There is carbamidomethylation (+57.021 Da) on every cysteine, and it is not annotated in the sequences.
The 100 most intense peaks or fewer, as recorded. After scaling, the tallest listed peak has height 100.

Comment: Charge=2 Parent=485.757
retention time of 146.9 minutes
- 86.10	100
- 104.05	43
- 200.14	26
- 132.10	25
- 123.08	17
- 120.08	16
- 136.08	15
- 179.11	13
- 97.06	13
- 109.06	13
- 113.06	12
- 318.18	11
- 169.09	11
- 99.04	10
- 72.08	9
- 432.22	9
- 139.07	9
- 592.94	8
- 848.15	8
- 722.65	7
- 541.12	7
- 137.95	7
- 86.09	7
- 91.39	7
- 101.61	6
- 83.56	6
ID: NIFGIYMI (prob. 85%)
Modified residues: none
Chemical formula: C47H71N9O11S
Cleavages seen: 2 of 7
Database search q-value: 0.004
Protein: THD domain-containing protein (MEDL_58070, A0A8S3UIX5)
Organism: Mytilus edulis
Marked peaks:
86.10 → imm. L/I
104.05 → imm. M
120.08 → imm. F
132.10 → y1
136.08 → imm. Y
200.14 → a2
318.18 → int IFG
432.22 → b4

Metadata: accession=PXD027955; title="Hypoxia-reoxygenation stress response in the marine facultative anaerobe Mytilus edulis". The analysed material came from Mytilus edulis. The sample: material: digestive gland mitochondria; extract: phosphoprotein enrichment; treatment: normoxic control. Protease used: trypsin. Instrument | Q Exactive.